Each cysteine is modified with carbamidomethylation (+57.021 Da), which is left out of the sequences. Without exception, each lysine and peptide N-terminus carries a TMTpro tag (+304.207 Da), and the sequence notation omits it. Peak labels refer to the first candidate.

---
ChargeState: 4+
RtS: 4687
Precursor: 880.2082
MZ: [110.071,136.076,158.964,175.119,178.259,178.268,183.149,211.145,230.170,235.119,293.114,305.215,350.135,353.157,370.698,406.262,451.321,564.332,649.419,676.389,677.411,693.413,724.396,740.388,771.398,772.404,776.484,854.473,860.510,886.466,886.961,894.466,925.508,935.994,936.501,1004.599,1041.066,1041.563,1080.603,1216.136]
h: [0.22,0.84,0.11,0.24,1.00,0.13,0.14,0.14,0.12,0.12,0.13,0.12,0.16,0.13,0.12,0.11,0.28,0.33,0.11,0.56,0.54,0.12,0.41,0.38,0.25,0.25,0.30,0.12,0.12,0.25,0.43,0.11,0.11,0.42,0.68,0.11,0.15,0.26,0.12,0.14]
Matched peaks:
m/z 175.119: y1 +R
m/z 740.388: y6
m/z 370.698: y6(2+)
m/z 406.262: b1 +T
m/z 564.332: b3 +TG
m/z 677.411: b4 +I
m/z 776.484: b5 +V
m/z 1004.599: b7 +LD
m/z 886.466: b15(2+)
m/z 935.994: b16(2+) +V
m/z 1041.066: b18(2+) +PI
m/z 676.389: y6-64
m/z 860.510: y8-64
m/z 1080.603: y10-64
m/z 649.419: a4
m/z 350.135: internal YEG
m/z 353.157: internal THN
m/z 110.071: imm. H
m/z 136.076: imm. Y
m/z 305.215: cleaved tag
m/z 886.961: b15(2+) iso1
m/z 936.501: b16(2+) iso1
m/z 1041.563: b18(2+) iso1
Suggested sequence: TTGIVLDSGDGVTHNVPIYEGYALPHAIM[Oxidation]R as its M+1 isotope (confidence 65%) or TTGIVLDSGDGVTHN[Deamidated]VPIYEGYALPHAIM[Oxidation]R (confidence 10%) or something unlisted (confidence 25%)
Observed mass: 3516.804 Da (M+1 peak)

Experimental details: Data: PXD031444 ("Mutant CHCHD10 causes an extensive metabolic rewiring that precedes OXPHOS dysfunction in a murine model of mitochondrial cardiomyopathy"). Sample from Mus musculus. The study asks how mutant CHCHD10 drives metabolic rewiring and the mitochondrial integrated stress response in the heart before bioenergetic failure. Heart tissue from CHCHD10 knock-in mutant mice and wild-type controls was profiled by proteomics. For digestion, trypsin was used. Acquisition details: instrument Orbitrap Fusion Lumos, fragmentation HCD.